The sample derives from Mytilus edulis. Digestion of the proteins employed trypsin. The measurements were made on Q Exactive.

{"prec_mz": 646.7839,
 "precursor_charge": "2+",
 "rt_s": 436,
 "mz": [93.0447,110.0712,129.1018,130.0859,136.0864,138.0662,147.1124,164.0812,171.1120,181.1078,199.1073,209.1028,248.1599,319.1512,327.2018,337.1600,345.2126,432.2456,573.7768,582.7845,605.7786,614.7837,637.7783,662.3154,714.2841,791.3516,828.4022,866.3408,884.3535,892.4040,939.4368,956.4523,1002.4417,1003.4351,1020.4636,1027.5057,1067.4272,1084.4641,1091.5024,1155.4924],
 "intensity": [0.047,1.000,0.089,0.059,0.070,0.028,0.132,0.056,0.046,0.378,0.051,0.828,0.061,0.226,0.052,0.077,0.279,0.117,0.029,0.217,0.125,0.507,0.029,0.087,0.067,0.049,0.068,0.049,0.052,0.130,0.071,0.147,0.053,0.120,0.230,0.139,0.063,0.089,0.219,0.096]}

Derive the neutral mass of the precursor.
Result 1291.553 Da; calc: (m/z − 1.00728) × 2.

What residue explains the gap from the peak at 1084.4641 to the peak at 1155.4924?
The distance between the peaks is 71.0283, which fits the residue mass of alanine (A), 71.0371.

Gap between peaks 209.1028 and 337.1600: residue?
A residue mass of 128.0586, that of glutamine (Q), matches the observed gap of 128.0572.

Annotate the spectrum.
imm. H = 110.07, b2 = 209.10, precursor-CH4SO 2+ = 614.78, a2 = 181.11, y3 = 345.21, y9-CH4SO = 1020.46, b3-H2O = 319.15, y10-CH4SO = 1091.50, y1 = 147.11, y8-CH4SO = 892.40, y4 = 432.25, y10 = 1155.49, y9 = 1084.46, y1-H2O = 129.10, y6-CH4SO = 662.32, b3 = 337.16, b6 = 714.28, y9-NH3 = 1067.43, y2 = 248.16, y1-NH3 = 130.09, y3-H2O = 327.20, b8-CH4SO = 884.35, int(PT) = 199.11, int(PT-CO) = 171.11, precursor-H2O 2+ = 637.78

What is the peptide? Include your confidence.
1) HAQTEM[+15.9949]M[+15.9949]SPTK (0.99)

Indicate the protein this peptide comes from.
Uncharacterized protein (MEDL_52390, A0A8S3U9A4), residues 115 to 125.